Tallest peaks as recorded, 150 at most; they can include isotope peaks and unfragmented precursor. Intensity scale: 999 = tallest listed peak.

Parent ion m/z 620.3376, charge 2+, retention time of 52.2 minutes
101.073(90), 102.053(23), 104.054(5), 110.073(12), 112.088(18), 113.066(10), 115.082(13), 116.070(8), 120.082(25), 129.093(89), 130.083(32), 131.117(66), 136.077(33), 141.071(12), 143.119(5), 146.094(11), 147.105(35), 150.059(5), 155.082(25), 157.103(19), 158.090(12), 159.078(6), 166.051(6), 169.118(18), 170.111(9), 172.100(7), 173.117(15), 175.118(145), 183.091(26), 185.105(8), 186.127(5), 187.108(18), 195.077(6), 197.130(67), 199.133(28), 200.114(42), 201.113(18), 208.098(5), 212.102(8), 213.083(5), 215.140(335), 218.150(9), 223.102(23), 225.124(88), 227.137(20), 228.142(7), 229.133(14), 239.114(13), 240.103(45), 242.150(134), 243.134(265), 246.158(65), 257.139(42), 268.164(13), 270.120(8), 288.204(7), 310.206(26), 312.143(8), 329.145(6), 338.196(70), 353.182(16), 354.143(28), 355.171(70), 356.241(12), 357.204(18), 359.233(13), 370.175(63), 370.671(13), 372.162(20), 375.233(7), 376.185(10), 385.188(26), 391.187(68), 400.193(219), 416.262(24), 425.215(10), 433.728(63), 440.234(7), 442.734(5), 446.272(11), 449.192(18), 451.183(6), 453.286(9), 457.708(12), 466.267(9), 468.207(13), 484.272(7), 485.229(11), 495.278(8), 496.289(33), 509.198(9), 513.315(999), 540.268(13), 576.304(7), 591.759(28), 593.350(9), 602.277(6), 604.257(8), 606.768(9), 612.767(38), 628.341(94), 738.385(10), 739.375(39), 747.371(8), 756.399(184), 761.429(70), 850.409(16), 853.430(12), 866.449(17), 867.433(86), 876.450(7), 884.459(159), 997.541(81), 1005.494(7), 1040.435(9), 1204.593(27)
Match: ELLQQDPGLAR
Confidence in the match: 99%
Modifications: none
Molecular formula: C53H90N16O18
Calculated mass: 1238.6619 Da
Precursor mass error: -1.0 ppm
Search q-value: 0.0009
Protein match: Prefoldin subunit 1 (KY290_032998, A0ABQ7UDR1)
Location: 111-121
Protein's organism: Solanum tuberosum
Assignments: 112.088: imm(R-NH3) | 155.082: int. PG | 158.090: y1-NH3 | 175.118: y1 | 215.140: a2 | 225.124: b2-H2O | 242.150: int. LQ | 243.134: b2 | 246.158: y2 | 268.164: int. PGL | 416.262: y4 | 433.728: y8-H2O(2+) | 442.734: y8(2+) | 466.267: b4-H2O | 484.272: b4 | 496.289: y5-NH3 | 513.315: y5 | 628.341: y6 | 738.385: y7-H2O | 739.375: y7-NH3 | 756.399: y7 | 866.449: y8-H2O | 867.433: y8-NH3 | 884.459: y8 | 997.541: y9

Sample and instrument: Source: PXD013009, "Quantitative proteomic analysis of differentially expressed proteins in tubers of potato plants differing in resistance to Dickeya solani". The sample comes from Solanum tuberosum. The study compares tuber proteomes of potato cultivars and diploid Solanum hybrid clones that are highly resistant or susceptible to the soft-rot bacterium Dickeya solani. Tubers were wounded and inoculated with bacteria, mock-inoculated with water, or left intact, and sampled 8 hours later for label-free proteomics. Experimental condition: material: tuber tissue. The digestion used trypsin. Instrument | Q Exactive.